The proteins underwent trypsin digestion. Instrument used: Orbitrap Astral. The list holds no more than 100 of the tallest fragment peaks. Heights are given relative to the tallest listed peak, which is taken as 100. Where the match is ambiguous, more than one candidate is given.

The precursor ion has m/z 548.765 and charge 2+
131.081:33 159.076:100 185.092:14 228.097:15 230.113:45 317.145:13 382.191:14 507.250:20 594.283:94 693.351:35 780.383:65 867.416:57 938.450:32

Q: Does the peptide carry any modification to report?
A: No, there is none to report.

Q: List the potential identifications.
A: SAASSVSSASSR, 99%

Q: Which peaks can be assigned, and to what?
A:
a2 131.081
b2 159.076
b3 230.113
b4 317.145
y5 507.250
y6 594.283
y7 693.351
y8 780.383
y9 867.416
y10 938.450

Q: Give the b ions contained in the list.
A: b2, b3 and b4.

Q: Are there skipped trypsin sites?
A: It has none.